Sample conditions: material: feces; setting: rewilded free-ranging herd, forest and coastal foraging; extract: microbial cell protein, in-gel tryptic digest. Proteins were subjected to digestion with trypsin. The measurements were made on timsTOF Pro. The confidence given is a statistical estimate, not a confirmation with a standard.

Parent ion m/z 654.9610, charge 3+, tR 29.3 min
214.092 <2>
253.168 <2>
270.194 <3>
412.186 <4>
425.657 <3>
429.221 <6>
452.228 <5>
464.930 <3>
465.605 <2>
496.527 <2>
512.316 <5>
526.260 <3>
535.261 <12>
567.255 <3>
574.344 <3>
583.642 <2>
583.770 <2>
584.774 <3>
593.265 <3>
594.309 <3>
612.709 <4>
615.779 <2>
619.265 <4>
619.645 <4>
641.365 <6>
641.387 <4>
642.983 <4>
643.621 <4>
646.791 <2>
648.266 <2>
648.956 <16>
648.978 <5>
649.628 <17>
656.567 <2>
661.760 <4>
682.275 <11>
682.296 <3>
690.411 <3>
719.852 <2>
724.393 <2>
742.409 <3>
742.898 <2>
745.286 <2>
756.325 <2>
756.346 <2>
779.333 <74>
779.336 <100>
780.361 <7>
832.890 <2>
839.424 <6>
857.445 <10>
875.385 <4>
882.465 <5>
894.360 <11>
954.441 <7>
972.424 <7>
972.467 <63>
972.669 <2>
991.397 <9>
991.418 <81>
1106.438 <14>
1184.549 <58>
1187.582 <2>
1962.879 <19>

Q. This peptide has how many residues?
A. It has 17 residues.

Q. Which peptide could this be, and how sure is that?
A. IRLEETDDPDPDDYGGR
Chance of being right: 99%
Could also be: none found

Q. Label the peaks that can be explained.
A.
253.168: b2-NH3
270.194: b2
429.221: b7²⁺
452.228: y4
512.316: b4
526.260: b9-H2O²⁺
535.261: b9²⁺
567.255: y5
583.770: b10-H2O²⁺
641.365: b5
648.956: p-H2O³⁺
661.760: y12²⁺
682.275: y6
724.393: b6-H2O
742.409: b6
756.325: b13²⁺
779.333: y7
839.424: b7-H2O
857.445: b7
894.360: y8
954.441: b8-H2O
972.467: b8
991.418: y9
1106.438: y10
1184.549: b10
1962.879: p

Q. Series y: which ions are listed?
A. y4, y5, y6, y7, y8, y9, y10 and y12.